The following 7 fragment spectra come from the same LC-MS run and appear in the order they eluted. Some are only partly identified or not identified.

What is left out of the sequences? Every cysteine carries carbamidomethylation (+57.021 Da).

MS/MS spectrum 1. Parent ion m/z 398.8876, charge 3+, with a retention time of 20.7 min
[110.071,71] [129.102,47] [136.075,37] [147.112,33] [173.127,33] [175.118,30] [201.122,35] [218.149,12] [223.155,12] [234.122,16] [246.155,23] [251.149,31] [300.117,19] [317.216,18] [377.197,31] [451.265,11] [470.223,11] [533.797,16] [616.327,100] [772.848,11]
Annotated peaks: 147.11: y1, 218.15: y2, 317.22: y3, 616.33: y6, 377.20: y7^2, 533.80: y10^2, 129.10: y1-H2O, 201.12: y2-NH3, 223.16: int(LH-CO), 251.15: int(LH), 300.12: int(PSD), 451.27: int(SLLH), 470.22: int(PSDVA), 110.07: Imm-H
Peptide call: GASLLHPSDVAK (near certain, 98%)

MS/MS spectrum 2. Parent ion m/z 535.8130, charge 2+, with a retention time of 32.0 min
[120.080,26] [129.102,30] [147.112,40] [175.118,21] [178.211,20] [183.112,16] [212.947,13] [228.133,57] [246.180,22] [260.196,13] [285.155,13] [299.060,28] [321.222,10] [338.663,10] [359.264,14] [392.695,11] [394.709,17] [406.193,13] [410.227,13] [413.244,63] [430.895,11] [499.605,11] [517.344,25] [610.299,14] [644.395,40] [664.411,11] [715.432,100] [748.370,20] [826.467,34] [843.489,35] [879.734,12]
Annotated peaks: 147.11: y1, 246.18: y2, 359.26: y3, 644.40: y6, 715.43: y7, 843.49: y8, 228.13: b3, 129.10: y1-H2O, 826.47: y8-NH3, 413.24: y8-H2O^2, 285.16: int(GVQ)
Peptide call: AGVQAGDLIVK (very likely, 95%)

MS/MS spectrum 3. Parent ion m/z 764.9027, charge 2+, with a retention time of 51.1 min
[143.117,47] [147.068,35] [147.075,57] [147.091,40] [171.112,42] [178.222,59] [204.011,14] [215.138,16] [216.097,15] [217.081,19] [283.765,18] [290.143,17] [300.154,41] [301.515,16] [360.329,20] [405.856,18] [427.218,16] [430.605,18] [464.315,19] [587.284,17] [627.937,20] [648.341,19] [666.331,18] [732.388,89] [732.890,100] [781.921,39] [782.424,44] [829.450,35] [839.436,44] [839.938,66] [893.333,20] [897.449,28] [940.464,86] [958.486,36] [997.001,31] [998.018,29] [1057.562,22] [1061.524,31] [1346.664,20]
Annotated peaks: 290.14: y2, 829.45: y8, 958.49: y9, 1057.56: y10, 217.08: b2, 940.46: y9-H2O, 648.34: y13-NH3^2
Peptide call: TDALAVEGLNAALDR (very likely, 90%)

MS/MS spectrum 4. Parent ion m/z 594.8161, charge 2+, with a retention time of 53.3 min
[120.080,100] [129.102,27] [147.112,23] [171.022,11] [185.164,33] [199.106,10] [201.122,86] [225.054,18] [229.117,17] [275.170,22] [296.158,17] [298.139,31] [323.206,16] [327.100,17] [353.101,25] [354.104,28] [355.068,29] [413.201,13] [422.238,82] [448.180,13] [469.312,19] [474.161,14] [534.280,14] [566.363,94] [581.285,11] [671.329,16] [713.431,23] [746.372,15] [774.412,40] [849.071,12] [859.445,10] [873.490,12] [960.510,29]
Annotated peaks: 147.11: y1, 774.41: y7, 960.51: y9, 229.12: b2, 129.10: y1-H2O, 298.14: b3-H2O, 201.12: a2
Peptide call: DISVWDAAIAK (very likely, 90%)

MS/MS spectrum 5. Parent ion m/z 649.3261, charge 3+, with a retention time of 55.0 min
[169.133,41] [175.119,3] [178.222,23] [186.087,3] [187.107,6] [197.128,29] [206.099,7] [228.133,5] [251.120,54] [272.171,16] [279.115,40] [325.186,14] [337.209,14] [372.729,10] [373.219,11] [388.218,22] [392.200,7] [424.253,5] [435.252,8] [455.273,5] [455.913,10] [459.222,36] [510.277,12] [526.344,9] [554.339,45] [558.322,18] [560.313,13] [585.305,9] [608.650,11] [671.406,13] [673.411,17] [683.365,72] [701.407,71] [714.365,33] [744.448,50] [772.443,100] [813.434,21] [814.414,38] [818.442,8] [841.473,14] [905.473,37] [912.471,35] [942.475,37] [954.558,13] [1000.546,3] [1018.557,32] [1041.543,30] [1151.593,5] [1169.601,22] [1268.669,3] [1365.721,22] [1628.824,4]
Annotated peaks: no assignments
Peptide call: none found
Some peaks fit a peptide that may have been co-isolated: LRGGAVFAPVFDPVQVEVGFHTPR, 4+, precursor 649.60. Ions: 175.12: y1, 272.17: y2, 373.22: y3, 455.27: b5, 510.28: y4, 554.34: b6, 701.41: b7, 714.37: y6, 772.44: b8, 813.43: y7, 942.48: y8, 1041.54: y9, 1169.60: y10, 1268.67: y11, 1365.72: y12

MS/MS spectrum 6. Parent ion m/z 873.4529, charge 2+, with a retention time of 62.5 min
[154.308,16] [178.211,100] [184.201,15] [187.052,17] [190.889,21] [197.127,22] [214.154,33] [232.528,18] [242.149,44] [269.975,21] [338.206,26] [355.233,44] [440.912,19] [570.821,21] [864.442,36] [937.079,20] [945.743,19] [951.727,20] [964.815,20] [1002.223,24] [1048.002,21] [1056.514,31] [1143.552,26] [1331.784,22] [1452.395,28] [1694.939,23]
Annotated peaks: 1056.51: y9, 1143.55: y10, 242.15: b2, 355.23: b3, 338.21: b3-NH3, 214.15: a2, 864.44: p-H2O^2
Peptide call: QLLFTSPNYMAFVSK (very likely, 85%)

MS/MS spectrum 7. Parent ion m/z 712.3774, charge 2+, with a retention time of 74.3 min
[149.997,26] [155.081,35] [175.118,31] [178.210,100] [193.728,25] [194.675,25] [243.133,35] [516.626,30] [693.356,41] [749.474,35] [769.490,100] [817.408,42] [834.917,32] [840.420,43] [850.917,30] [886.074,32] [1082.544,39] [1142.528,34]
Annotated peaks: 175.12: y1, 693.36: y5, 840.42: y6, 1082.54: y8, 243.13: b2
Peptide call: ELVELFFEEIR (very likely, 95%)

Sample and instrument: Digestion: trypsin. Run on Orbitrap Fusion Lumos, fragmented with HCD.